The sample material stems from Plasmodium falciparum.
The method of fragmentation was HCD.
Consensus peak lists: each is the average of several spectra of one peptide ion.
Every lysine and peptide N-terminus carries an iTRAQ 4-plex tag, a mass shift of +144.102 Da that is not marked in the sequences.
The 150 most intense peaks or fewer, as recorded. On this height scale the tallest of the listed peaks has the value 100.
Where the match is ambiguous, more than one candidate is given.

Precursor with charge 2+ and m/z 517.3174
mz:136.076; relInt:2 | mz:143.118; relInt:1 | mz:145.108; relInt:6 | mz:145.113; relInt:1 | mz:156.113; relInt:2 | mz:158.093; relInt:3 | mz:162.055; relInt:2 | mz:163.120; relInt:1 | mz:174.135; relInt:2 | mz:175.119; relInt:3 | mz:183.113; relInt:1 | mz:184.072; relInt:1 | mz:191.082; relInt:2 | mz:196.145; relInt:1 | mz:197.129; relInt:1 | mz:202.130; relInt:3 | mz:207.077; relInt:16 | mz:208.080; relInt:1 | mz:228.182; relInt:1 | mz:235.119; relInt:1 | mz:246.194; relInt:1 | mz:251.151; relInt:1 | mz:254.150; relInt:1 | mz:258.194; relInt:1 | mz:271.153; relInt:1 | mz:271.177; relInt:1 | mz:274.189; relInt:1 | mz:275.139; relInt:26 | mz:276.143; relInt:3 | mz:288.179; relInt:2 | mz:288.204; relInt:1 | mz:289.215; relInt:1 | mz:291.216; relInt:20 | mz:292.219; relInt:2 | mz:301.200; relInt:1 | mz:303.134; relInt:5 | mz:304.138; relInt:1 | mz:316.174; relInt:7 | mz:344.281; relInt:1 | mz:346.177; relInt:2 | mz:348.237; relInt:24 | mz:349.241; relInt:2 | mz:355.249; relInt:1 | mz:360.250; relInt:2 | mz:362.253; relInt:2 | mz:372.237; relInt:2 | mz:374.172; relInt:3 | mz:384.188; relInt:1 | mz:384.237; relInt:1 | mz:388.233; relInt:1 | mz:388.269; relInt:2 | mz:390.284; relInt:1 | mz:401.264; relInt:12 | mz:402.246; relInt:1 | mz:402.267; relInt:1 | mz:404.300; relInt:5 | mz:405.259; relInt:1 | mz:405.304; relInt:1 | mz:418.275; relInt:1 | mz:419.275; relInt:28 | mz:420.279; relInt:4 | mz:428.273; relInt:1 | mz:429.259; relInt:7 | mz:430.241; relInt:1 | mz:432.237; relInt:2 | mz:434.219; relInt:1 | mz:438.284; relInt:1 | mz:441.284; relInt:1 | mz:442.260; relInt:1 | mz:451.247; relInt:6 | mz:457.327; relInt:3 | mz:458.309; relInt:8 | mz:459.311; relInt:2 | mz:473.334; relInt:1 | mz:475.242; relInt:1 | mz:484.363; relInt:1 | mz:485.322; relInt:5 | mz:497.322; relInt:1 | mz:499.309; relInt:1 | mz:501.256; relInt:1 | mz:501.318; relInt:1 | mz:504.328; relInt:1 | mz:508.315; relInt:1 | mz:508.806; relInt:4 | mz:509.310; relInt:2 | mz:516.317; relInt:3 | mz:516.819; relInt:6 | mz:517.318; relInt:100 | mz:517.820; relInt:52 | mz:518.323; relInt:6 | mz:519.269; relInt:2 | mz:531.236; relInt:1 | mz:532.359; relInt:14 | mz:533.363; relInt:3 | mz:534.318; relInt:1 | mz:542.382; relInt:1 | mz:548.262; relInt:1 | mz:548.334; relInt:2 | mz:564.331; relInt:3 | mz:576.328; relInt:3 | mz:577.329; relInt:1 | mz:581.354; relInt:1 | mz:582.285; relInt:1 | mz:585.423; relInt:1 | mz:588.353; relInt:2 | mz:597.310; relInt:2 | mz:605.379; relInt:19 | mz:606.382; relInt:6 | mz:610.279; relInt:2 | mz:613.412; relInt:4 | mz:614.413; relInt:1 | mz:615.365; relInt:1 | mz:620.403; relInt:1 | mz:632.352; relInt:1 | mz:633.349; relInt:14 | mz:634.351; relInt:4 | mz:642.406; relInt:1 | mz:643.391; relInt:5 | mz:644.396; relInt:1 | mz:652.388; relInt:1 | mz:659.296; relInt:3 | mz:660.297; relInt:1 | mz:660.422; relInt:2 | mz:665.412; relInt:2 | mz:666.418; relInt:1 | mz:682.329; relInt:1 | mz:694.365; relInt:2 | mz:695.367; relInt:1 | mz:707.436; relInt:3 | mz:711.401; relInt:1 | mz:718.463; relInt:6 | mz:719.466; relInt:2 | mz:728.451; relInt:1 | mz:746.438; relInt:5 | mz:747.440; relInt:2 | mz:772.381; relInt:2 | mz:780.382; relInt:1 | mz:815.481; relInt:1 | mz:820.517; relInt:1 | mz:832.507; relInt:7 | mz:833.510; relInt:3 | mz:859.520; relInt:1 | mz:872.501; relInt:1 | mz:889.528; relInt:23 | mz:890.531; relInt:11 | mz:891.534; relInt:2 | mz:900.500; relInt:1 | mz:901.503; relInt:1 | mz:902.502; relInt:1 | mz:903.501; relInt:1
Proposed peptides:
1. GNIFGILR, 99%
Mods: only the fixed ones | Intensity explained: 47% | Residues the ladder does not order: none
What each peak is: 175.119 [y1], 288.204 [y2], 458.309 [y4], 605.379 [y5], 718.463 [y6], 832.507 [y7], 202.130 [b1], 316.174 [b2], 429.259 [b3], 576.328 [b4], 633.349 [b5], 746.438 [b6], 859.520 [b7], 158.093 [y1-NH3], 271.177 [y2-NH3], 441.284 [y4-NH3], 588.353 [y5-NH3], 815.481 [y7-NH3], 174.135 [a1], 288.179 [a2], 401.264 [a3], 548.334 [a4], 508.315 [precursor-H2O²⁺], 508.806 [precursor-NH3²⁺], 517.318 [precursor²⁺], 145.108 [tag ion], 402.267 [a3 M+1], 459.311 [y4 M+1], 509.310 [precursor-NH3²⁺ M+1], 517.820 [precursor²⁺ M+1], 518.323 [precursor²⁺ M+2], 577.329 [b4 M+1], 606.382 [y5 M+1], 634.351 [b5 M+1], 719.466 [y6 M+1], 747.440 [b6 M+1], 833.510 [y7 M+1]